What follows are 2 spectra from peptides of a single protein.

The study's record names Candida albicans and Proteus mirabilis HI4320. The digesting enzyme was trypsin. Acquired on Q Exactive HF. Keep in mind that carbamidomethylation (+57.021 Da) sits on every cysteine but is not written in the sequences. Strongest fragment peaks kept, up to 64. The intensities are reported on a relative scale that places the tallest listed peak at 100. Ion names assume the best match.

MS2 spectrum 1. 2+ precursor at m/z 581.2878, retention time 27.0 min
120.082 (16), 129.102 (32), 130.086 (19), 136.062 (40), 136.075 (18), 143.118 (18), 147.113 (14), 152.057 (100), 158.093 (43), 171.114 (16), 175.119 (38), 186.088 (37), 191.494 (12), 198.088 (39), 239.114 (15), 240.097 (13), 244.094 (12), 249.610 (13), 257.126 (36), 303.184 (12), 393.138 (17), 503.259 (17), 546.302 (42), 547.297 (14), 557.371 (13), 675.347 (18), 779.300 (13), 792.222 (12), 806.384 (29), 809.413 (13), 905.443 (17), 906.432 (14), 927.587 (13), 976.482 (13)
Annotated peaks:
* 175.119 = y1
* 546.302 = y6
* 675.347 = y7
* 806.384 = y8
* 905.443 = y9
* 976.482 = y10
* 186.088 = b2
* 257.126 = b3
* 239.114 = b3-H2O
* 240.097 = b3-NH3
* 158.093 = a2
First choice: NAAVMEGSVAGR (very strong, 99%)

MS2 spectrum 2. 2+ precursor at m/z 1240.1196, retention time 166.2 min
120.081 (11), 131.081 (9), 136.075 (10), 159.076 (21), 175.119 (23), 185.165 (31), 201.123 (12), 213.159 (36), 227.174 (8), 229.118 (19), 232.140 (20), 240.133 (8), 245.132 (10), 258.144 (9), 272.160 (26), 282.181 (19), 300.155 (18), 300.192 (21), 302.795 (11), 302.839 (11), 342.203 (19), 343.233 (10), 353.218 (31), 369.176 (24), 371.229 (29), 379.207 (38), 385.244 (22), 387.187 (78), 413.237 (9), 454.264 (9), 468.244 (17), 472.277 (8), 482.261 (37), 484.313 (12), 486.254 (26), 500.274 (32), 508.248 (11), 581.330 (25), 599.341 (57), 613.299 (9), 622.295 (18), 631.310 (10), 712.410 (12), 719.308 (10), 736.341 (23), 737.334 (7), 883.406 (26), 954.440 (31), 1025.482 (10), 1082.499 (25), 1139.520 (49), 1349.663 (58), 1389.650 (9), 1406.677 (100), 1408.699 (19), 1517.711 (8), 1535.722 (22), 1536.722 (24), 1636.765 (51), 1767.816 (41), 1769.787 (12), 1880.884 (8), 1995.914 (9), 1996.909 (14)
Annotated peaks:
* 175.119 = y1
* 232.140 = y2
* 379.207 = y3
* 508.248 = y4
* 622.295 = y5
* 736.341 = y6
* 883.406 = y7
* 954.440 = y8
* 1025.482 = y9
* 1082.499 = y10
* 1139.520 = y11
* 1349.663 = y13
* 1406.677 = y14
* 1535.722 = y15
* 1636.765 = y16
* 1767.816 = y17
* 1880.884 = y18
* 1995.914 = y19
* 213.159 = b2
* 300.192 = b3
* 371.229 = b4
* 484.313 = b5
* 599.341 = b6
* 719.308 = y6-NH3
* 1389.650 = y14-NH3
* 1517.711 = y15-H2O
* 282.181 = b3-H2O
* 353.218 = b4-H2O
* 581.330 = b6-H2O
* 185.165 = a2
* 343.233 = a4
* 131.081 = int. SA-CO
* 159.076 = int. SA
* 201.123 = int. LD-CO
* 229.118 = int. LD
* 240.133 = int. VSA-H2O
* 245.132 = int. IM
* 258.144 = int. VSA
* 272.160 = int. SAL
* 300.155 = int. ALD
* 342.203 = int. LDI
* 387.187 = int. SALD
* 413.237 = int. ALDI
* 120.081 = F immonium
* 1536.722 = y15 iso1
* 1996.909 = y19 iso1
First choice: IVSALDIMTEGPLGGAAFNNEFGR (very strong, 99%)

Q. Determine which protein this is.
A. Phosphoribosylformylglycinamidine synthase (purL, B4EZW3, Proteus mirabilis).

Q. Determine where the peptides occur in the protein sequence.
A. NAAVMEGSVAGR (258-269), IVSALDIMTEGPLGGAAFNNEFGR (358-381).

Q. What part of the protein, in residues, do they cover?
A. Sequence coverage is 3% (36 of 1296 residues).